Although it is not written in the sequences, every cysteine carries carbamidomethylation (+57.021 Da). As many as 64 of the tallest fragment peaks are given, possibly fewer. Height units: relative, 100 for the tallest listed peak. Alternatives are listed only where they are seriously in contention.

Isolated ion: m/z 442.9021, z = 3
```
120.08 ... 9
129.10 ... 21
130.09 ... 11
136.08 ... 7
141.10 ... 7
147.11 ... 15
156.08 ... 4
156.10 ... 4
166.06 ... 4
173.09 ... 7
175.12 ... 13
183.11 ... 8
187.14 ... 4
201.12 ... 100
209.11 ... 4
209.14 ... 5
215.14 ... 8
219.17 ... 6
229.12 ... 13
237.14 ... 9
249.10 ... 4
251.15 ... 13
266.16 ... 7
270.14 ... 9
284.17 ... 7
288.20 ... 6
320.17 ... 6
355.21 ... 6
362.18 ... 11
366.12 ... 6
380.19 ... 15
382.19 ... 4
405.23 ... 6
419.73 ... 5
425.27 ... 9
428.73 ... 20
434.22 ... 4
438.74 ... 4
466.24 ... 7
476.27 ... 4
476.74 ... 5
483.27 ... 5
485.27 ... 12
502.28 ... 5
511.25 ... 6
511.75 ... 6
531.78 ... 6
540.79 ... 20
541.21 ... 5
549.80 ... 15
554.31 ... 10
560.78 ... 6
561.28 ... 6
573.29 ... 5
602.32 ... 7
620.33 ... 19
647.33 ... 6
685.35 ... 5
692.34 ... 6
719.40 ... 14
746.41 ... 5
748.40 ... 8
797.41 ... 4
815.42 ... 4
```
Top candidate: DLELHVHQAHK, confident
Modifications: none
Elemental formula: C58H91N19O17
Monoisotopic mass: 1325.6840 Da
Cleavages seen: 8 of 10
Protein: Zinc finger protein 516 (ZNF516, Q92618)
Organism: Homo sapiens
Neutral mass: 1325.684 Da
Order not shown by the fragments: D1-L2, H7-Q8
Fragment matches: 129.10 y(1)-H2O; 130.09 y(1)-NH3; 147.11 y(1); 201.12 a(2); 209.11 AH internal; 209.14 HV-CO internal; 229.12 b(2); 237.14 HV internal; 251.15 LH internal; 266.16 y(2)-H2O; 284.17 y(2); 355.21 y(3); 362.18 ELH-H2O internal; 380.19 ELH internal; 428.73 y(7)^2; 466.24 y(4)-NH3; 485.27 y(8)^2; 540.79 y(9)-H2O^2; 549.80 y(9)^2; 620.33 y(5); 719.40 y(6)

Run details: Material from Homo sapiens was analysed. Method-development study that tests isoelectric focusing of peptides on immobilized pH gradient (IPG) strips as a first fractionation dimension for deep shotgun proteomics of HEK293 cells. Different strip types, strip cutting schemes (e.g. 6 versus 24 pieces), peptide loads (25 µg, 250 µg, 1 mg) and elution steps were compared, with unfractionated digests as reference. Sample details: run type: fraction series; strain: HEK293; material: cells; dose: 250 µg peptide; fraction: 06. enzyme=trypsin. For these spectra the fragmentation method was HCD.